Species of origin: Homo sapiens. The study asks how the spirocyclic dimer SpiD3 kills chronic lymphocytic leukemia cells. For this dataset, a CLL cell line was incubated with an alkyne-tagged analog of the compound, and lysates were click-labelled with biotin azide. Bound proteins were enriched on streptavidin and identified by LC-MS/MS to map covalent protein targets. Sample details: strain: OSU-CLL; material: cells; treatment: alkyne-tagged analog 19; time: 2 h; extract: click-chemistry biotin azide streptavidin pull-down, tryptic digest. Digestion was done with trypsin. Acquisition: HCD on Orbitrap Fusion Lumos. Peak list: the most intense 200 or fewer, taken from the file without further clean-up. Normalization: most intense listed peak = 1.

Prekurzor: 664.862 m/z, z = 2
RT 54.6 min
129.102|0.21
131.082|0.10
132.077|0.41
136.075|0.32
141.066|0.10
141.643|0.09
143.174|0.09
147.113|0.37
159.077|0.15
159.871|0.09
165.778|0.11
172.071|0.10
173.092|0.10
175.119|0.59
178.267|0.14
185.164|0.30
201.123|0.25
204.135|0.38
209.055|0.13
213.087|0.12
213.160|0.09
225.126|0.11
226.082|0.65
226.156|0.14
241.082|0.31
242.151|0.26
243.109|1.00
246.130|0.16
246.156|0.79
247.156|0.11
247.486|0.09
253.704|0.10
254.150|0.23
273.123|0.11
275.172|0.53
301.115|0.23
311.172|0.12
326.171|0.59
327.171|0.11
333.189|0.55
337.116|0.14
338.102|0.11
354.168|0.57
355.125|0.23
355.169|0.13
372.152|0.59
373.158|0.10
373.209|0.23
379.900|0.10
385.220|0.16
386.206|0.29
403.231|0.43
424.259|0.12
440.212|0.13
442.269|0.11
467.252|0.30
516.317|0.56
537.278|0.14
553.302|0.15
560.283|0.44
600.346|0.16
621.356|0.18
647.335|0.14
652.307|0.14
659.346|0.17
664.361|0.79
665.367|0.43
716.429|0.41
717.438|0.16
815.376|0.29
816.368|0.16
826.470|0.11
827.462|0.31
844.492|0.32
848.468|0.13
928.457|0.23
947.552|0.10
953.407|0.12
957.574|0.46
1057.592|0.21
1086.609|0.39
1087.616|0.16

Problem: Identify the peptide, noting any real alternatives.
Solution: NQELQSIIQAGK, near certain

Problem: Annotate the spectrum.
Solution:
m/z 147.113: y1
m/z 204.135: y2
m/z 275.172: y3
m/z 403.231: y4
m/z 516.317: y5
m/z 716.429: y7
m/z 844.492: y8
m/z 957.574: y9
m/z 1086.609: y10
m/z 243.109: b2
m/z 372.152: b3
m/z 129.102: y1-H2O
m/z 385.220: y4-H2O
m/z 386.206: y4-NH3
m/z 826.470: y8-H2O
m/z 827.462: y8-NH3
m/z 226.082: b2-NH3
m/z 355.125: b3-NH3
m/z 442.269: LQSI internal
m/z 373.158: b3 isotope
m/z 717.438: y7 isotope
m/z 1087.616: y10 isotope

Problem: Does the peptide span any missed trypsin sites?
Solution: Zero missed sites.

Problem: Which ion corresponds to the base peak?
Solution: m/z 243.109 corresponds to b2, i.e. the first 2 residues (NQ), charge 1+.

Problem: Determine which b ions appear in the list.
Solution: b2 and b3.